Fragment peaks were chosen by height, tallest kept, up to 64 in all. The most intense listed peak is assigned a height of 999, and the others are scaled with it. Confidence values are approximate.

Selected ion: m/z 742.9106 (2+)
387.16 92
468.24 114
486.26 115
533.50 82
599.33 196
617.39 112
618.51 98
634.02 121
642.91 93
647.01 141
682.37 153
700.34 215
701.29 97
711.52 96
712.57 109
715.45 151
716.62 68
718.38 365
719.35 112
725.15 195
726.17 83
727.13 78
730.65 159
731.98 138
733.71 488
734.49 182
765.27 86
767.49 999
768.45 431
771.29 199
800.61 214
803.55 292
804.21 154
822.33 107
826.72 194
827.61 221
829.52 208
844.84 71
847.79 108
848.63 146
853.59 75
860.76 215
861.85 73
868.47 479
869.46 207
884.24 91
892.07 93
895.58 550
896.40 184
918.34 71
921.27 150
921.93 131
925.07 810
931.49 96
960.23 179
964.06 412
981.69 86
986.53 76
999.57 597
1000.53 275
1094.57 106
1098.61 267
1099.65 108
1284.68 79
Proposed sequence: TVGEVMTPSPLVVR (confidence 90%)
Formula: C65H113N17O20S
Monoisotopic mass: 1483.8069 Da
Mass error: -0.1 ppm
Backbone bonds with an ion: 5 of 13
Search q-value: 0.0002
Protein match: CBS domain-containing protein (KP509_19G055500, A0A8T2SMA7)
Location: 189-202
Taxon: Ceratopteris richardii
Neutral mass: 1483.807 Da
Order taken from the database: T1-V2, G3-E4, P8-R14
Fragment assignments:
387.16 92 b4
468.24 114 b5-H2O
486.26 115 b5 or y4
533.50 82 unknown
599.33 196 b6-H2O
617.39 112 b6
618.51 98 unknown
634.02 121 unknown
642.91 93 y12 2+
647.01 141 unknown
682.37 153 unknown
700.34 215 b7-H2O
701.29 97 b7-H2O 13C
711.52 96 unknown
712.57 109 unknown
715.45 151 unknown
716.62 68 unknown
718.38 365 b7
719.35 112 b7 13C
725.15 195 unknown
726.17 83 unknown
727.13 78 unknown
730.65 159 unknown
731.98 138 unknown
733.71 488 prec-H2O 2+
734.49 182 unknown
765.27 86 unknown
767.49 999 y7
768.45 431 y7 13C
771.29 199 unknown
800.61 214 unknown
803.55 292 unknown
804.21 154 unknown
822.33 107 unknown
826.72 194 unknown
827.61 221 unknown
829.52 208 unknown
844.84 71 unknown
847.79 108 unknown
848.63 146 unknown
853.59 75 unknown
860.76 215 unknown
861.85 73 unknown
868.47 479 y8
869.46 207 y8 13C
884.24 91 unknown
892.07 93 unknown
895.58 550 unknown
896.40 184 unknown
918.34 71 unknown
921.27 150 unknown
921.93 131 unknown
925.07 810 unknown
931.49 96 unknown
960.23 179 unknown
964.06 412 unknown
981.69 86 unknown
986.53 76 unknown
999.57 597 y9
1000.53 275 y9 13C
1094.57 106 b11-H2O
1098.61 267 y10
1099.65 108 y10 13C
1284.68 79 y12

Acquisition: The biological material was derived from Ceratopteris richardii. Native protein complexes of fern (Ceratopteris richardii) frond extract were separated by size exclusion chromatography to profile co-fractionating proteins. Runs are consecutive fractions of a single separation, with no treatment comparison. Proteins were digested with trypsin. MS used: Orbitrap Fusion. Fragment m/z values are accurate only to about 0.5.